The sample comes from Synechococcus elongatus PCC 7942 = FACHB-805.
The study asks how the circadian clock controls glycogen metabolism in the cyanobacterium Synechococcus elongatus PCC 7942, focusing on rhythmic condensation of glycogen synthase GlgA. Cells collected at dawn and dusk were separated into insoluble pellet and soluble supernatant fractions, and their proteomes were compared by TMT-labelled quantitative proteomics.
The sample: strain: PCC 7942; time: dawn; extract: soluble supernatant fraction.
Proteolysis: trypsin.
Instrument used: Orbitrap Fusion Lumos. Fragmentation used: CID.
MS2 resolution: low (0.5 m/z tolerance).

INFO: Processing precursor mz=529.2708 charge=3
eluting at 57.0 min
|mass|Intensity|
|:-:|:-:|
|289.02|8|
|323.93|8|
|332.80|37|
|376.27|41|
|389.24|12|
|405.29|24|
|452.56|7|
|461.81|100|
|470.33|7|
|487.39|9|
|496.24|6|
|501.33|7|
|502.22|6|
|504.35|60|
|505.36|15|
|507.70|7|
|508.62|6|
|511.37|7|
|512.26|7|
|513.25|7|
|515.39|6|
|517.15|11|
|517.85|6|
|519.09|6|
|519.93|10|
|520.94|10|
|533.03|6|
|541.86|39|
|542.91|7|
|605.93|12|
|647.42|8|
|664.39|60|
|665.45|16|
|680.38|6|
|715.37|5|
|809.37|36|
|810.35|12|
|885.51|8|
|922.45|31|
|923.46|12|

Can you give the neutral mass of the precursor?
Subtract 1.00728 from the m/z and multiply the result by 3: 1584.791 Da.

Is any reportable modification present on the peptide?
Yes, this peptide carries a TMT 6/10/11-plex tag on the N-terminus, oxidation on M4, carbamidomethylation on C7 and a TMT 6/10/11-plex tag on K9.

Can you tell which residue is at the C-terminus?
It is lysine (K).

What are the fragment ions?
332.80 [y3++]; 376.27 [y1]; 389.24 [y4++]; 405.29 [b5++]; 461.81 [b6++]; 487.39 [y2-NH3]; 504.35 [y2]; 505.36 [y2 isotope]; 541.86 [b7++]; 605.93 [b8++]; 647.42 [y3-NH3]; 664.39 [y3]; 665.45 [y3 isotope]; 680.38 [b4]; 809.37 [b5]; 810.35 [b5 isotope]; 922.45 [b6]; 923.46 [b6 isotope]

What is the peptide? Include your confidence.
[TMT6plex]-SSEM[Oxidation]ELC[Carbamidomethyl]QK[TMT6plex]
P(correct): 0.99
Other candidates: nothing close

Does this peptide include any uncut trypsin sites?
No.

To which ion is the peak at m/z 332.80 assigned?
m/z 332.80 represents y3++, namely the last 3 residues (CQK), charge 2+.

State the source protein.
Phosphate-binding protein (Synpcc7942_2444, Q31KE5), residues 99 to 107.

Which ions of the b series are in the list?
b4, b5, b6, b7 and b8.